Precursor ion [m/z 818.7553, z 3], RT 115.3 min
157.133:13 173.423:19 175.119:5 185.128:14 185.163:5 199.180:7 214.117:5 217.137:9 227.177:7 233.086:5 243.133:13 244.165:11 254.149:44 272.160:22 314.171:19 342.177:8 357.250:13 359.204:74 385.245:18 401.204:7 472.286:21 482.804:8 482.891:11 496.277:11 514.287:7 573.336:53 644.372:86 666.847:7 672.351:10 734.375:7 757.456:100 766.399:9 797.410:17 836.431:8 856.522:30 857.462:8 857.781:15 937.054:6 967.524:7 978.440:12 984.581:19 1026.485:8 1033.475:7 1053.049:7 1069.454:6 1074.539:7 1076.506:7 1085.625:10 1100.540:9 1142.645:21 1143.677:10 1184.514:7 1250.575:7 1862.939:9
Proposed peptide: ASIIEGTYYDQAGTQVIATIPSR (prob. 99%)
Mods: none | Calculated monoisotopic mass: 2453.2438 Da | Precursor error: +0.1 ppm | Bonds covered: 14 of 22 | Protein: Large ribosomal subunit protein uL10 (rplJ, A0A3E2V0V7) | Location: 109-131 | Observed mass: 2453.244 Da | Residues the ladder does not order: A1-I3, G6-T7, Y8-A12, P21-S22
Peak annotations: 157.133 (internal-IA-CO) | 175.119 (y1) | 185.128 (internal-IA) | 199.180 (internal-II-CO) | 227.177 (internal-II) | 243.133 (internal-IE) | 244.165 (a3) | 254.149 (b3-H2O) | 272.160 (b3) | 342.177 (y3-NH3) | 357.250 (a4) | 359.204 (y3) | 385.245 (b4) | 401.204 (internal-IEGT) | 472.286 (y4) | 496.277 (b5-H2O) | 514.287 (b5) | 573.336 (y5) | 644.372 (y6) | 672.351 (b7) | 757.456 (y7) | 856.522 (y8) | 984.581 (y9) | 1085.625 (y10) | 1142.645 (y11)

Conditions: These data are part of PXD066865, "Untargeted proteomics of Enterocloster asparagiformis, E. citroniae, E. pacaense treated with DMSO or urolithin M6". Experimental condition: material: cell lysate; treatment: vehicle (DMSO); time: 4 h. The proteins had been digested by trypsin. Run on Orbitrap Fusion.